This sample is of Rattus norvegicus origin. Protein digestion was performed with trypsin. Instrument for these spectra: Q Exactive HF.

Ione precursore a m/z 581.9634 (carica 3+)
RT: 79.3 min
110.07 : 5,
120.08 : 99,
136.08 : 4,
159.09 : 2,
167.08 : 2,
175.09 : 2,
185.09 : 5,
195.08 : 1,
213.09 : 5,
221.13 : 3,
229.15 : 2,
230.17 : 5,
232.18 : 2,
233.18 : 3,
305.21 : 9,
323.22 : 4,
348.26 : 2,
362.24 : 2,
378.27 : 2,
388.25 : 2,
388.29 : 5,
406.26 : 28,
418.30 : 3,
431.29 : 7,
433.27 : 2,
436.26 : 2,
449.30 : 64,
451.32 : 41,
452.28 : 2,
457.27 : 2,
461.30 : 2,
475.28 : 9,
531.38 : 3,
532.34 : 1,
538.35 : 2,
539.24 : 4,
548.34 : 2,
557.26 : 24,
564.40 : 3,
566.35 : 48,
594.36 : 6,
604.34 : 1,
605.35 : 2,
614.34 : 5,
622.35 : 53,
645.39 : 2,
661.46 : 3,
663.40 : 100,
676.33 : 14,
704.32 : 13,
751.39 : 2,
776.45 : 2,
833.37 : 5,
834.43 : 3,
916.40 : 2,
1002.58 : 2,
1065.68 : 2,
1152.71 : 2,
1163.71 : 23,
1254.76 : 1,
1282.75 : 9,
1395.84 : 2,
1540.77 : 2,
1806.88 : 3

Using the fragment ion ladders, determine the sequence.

Precursor m/z 581.9634 at 3+ works out to 1742.868 Da neutral mass.

Start at 19.018 (water plus a proton) and follow the y series from the C-terminus:
y1 451.32: +432.30 = K(+304.21)
y2 566.35: +115.03 = D
y3 663.40: +97.05 = P
Subtract the last y ion from the whole peptide (MH+): 1080.48 = an unresolved gap

For the b series, read from the N-terminus and start from a proton (1.007):
b1 406.26: +405.25 = T with the terminal +304.21
b2 557.26: +151.00 = C(+47.98)
b3 704.32: +147.06 = F
b4 833.37: +129.05 = E

b 833.37 plus y 663.40 differs from the neutral mass plus two protons by 248.11 = a gap that could be F + T

So far the sequence reads (+304.21)-TC(+47.98)FE[248.11]PDK(+304.21), with masses in place of the unread parts.

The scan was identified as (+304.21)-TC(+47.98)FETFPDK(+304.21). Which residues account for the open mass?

TF weighs 248.116, for the gap of 248.11.
Peptide mass: 1742.868 Da (calculated).

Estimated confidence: good
Peaks accounted for: y1 = 451.32 | y2 = 566.35 | y3 = 663.40 | b1 = 406.26 | b2 = 557.26 | b3 = 704.32 | b4 = 833.37 | y2-H2O = 548.34 | y3-H2O = 645.39 | b2-H2O = 539.24 | b5-H2O = 916.40 | a1 = 378.27 | a3 = 676.33 | int(PD-CO) = 185.09 | int(PD) = 213.09 | imm. F = 120.08 | tag ion = 305.21